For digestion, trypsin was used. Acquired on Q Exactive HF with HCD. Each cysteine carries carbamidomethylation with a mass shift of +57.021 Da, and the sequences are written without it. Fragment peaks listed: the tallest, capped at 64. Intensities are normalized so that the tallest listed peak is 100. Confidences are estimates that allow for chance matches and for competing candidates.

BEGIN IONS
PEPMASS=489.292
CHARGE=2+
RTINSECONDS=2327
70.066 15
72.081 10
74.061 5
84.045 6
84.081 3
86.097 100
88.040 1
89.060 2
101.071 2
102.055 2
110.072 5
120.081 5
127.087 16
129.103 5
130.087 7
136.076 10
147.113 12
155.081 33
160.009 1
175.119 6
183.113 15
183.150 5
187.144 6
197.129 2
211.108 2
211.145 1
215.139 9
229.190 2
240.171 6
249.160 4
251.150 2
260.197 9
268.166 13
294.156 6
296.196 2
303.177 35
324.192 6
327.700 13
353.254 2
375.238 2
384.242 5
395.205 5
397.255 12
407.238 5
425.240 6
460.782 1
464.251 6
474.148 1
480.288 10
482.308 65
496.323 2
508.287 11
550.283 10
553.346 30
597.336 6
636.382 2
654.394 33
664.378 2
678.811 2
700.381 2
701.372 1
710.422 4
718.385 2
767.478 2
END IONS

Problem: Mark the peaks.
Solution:
mz,ion
147.113,y1
260.197,y2
397.255,y3
496.323,y4
553.346,y5
654.394,y6
327.700,y6²⁺
767.478,y7
384.242,y7²⁺
211.108,b2
324.192,b3
425.240,b4
718.385,b7
129.103,y1-H2O
130.087,y1-NH3
636.382,y6-H2O
375.238,y7-H2O²⁺
464.251,b5-H2O
700.381,b7-H2O
407.238,b8-H2O²⁺
84.045,a1
183.113,a2
296.196,a3
480.288,precursor-H2O²⁺
187.144,int. LT-CO
197.129,int. LT-H2O
215.139,int. LT
251.150,int. HI
294.156,int. GVH
395.205,int. TGVH
72.081,Imm-V
74.061,Imm-T
84.081,Imm-K-NH3
86.097,Imm-L/I
101.071,Imm-Q
110.072,Imm-H

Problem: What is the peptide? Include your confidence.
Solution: (-17.03)-QVLTGVHIK (confidence 0.99)
Probably mixed in: GPIIDPPIR/2 at m/z 489.29, with b2 155.081, y1 175.119, b3 268.166, y4 482.308, y5 597.336, y6 710.422